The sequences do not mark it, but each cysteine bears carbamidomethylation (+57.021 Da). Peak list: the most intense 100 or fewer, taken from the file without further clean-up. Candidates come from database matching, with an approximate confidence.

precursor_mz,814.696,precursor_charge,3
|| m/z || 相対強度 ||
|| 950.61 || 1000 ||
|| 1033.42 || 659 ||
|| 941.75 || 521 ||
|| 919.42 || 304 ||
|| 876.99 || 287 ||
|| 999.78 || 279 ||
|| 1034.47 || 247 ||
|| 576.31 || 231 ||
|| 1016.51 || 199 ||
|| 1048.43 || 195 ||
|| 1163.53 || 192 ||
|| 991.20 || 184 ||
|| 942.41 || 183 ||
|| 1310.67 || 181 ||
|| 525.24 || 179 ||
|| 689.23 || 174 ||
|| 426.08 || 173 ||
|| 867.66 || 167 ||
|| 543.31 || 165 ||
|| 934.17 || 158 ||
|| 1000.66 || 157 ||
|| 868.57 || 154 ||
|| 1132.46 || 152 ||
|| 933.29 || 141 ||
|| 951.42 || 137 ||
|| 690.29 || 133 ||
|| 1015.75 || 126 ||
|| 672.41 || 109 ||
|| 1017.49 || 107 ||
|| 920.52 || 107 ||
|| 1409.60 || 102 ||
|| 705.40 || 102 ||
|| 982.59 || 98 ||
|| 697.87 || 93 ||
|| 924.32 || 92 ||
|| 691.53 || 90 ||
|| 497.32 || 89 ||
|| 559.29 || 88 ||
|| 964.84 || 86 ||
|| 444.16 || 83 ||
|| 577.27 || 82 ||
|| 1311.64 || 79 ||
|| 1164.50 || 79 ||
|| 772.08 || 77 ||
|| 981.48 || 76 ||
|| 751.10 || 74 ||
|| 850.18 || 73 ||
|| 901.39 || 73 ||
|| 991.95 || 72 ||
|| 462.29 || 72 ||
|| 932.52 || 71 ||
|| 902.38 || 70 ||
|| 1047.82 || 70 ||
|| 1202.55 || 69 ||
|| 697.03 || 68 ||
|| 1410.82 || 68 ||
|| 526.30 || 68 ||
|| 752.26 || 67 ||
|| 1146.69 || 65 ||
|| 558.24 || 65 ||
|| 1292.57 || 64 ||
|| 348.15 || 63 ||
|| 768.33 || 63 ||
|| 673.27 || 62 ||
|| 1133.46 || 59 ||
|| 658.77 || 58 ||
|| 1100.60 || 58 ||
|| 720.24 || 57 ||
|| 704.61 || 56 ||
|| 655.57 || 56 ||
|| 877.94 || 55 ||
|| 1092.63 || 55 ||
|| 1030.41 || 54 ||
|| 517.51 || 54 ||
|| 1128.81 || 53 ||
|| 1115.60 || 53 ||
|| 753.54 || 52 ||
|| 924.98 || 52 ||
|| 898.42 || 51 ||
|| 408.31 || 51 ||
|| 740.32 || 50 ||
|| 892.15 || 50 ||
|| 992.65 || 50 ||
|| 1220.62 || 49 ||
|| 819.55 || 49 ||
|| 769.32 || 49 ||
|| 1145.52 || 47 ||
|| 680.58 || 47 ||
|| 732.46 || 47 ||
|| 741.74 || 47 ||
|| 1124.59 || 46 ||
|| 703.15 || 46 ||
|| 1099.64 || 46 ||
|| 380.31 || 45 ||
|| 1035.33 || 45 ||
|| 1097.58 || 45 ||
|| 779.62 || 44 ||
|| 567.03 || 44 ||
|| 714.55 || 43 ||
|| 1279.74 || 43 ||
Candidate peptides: {"ENSLVFDNEDFVNDDLNNSNK": "99%"}
Mods: none; Chemical formula: C102H152N28O42; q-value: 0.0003; From protein: PDxFFG protein (mhp165, Q601N7); Residues: 1514-1534; Taxon: Mesomycoplasma hyopneumoniae; Observed mass: 2441.066 Da; Order not fixed by the main ion series: E1-L4, N8-E9, N13-L16, S19-K21
Assigned peaks: 348.15 [y3] | 462.29 [y4] | 576.31 [y5] | 1033.42 [y9] | 1132.46 [y10] | 1279.74 [y11] | 697.87 [y12(2+)] | 819.55 [y14(2+)] | 876.99 [y15(2+)] | 950.61 [y16(2+)] | 999.78 [y17(2+)] | 444.16 [b4] | 543.31 [b5] | 1048.43 [b9] | 1163.53 [b10] | 1310.67 [b11] | 1409.60 [b12] | 705.40 [b12(2+)] | 934.17 [b16(2+)] | 559.29 [y5-NH3] | 1016.51 [y9-NH3] | 525.24 [b5-H2O] | 1030.41 [b9-H2O] | 1145.52 [b10-H2O] | 1292.57 [b11-H2O] | 672.41 [b6-H2O or y6-NH3] | 919.42 [y8 or b8] | 941.75 [y16-H2O(2+) or y16-NH3(2+)] | 991.20 [b17(2+) or y17-H2O(2+)] | 577.27 [y5 13C] | 1017.49 [y9-NH3 13C] | 1034.47 [y9 13C] | 1133.46 [y10 13C] | 1164.50 [b10 13C] | 1311.64 [b11 13C]

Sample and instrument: Organisms in this study: Mesomycoplasma hyopneumoniae 232 and Mycoplasma feriruminatoris. Recorded for this sample: strain: 232; material: cells; medium: Hayflick medium without glucose with 0.5% sodium pyruvate; time: 48 h growth. Digestion was done with trypsin. Fragmentation by CID; spectra measured on LTQ Orbitrap Velos. Expect fragment mass errors of up to 0.5 m/z.